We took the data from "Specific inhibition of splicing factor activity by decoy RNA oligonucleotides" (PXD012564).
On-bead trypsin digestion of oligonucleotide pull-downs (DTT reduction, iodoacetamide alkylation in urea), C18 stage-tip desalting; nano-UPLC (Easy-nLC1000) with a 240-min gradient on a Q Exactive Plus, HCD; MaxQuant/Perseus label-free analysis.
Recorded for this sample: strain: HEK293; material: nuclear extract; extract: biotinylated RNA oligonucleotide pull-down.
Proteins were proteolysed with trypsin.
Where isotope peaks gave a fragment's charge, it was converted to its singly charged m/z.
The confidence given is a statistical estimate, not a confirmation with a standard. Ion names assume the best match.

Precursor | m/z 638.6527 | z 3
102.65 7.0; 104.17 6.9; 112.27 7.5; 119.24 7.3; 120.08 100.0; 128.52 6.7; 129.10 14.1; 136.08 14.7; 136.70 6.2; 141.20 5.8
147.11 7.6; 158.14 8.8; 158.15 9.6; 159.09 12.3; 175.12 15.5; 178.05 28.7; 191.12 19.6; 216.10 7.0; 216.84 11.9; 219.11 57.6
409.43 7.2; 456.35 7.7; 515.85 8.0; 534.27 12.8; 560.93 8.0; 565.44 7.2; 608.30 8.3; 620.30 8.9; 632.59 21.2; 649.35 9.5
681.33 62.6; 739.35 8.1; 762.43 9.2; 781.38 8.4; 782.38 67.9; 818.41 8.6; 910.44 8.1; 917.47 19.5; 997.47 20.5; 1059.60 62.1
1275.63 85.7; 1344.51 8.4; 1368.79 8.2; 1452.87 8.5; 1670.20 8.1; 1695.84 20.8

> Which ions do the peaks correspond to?
120.08: imm. F, 175.12: y1, 191.12: a2, 216.10: SQ internal, 219.11: b2, 534.27: y4, 608.30: b12-18^2+, 620.30: b6, 681.33: y5, 782.38: y6, 818.41: b8, 910.44: y7, 917.47: b9, 997.47: y8, 1695.84: y15

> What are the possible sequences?
FAASKDPTVSQTFMLDR [very high, 99%]

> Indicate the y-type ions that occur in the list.
y1, y4, y5, y6, y7, y8 and y15.